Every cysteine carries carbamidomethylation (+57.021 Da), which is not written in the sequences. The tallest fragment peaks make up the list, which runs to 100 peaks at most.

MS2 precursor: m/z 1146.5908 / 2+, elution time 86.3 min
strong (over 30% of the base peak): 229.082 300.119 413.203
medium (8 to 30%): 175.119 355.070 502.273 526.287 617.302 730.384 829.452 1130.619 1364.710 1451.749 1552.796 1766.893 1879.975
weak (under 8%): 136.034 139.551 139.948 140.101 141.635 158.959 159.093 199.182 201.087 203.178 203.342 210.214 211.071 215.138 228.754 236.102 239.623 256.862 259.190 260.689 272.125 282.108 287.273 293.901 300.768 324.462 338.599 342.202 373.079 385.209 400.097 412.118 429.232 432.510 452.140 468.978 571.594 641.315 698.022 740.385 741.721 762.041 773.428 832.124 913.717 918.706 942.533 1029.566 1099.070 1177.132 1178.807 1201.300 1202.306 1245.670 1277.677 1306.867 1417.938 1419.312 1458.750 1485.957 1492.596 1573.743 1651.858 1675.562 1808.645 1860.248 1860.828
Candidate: (ac)-DAAIIDVTSSFTSLVLDNVNR
Match probability: 0.99
Modified residues: acetylation on the N-terminus; Monoisotopic mass: 2291.1645 Da; Explained intensity: 73%; Cleavages seen: 17 of 20; Protein match: Titin (TTN, Q8WZ42); Neutral mass: 2291.167 Da; Order taken from the database: D1-A2, N18-N20
Matched peaks:
  300.119 b_3
  229.082 b_2
  413.203 b_4
  502.273 y_4
  1552.796 y_14
  1766.893 y_16
  730.384 y_6
  1879.975 y_17
  617.302 y_5
  1451.749 y_13
  1130.619 y_10
  829.452 y_7
  175.119 y_1
  1364.710 y_12
  526.287 b_5
  641.315 b_6
  1651.858 y_15
  201.087 a_2
  272.125 a_3
  342.202 internal IID
  282.108 b_3-H2O
  1277.677 y_11
  1029.566 y_9
  942.533 y_8
  211.071 b_2-H2O
  429.232 internal IDVT
  740.385 b_7
  385.209 a_4

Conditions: Species: Homo sapiens. Sample details: clinical group: histologically normal; time: fetal; material: heart; extract: SDS-PAGE gel protein fractionation; method: gel fractionation, LTQ Orbitrap Velos; fraction: 03. The protease used was trypsin. How were the ions fragmented? By HCD.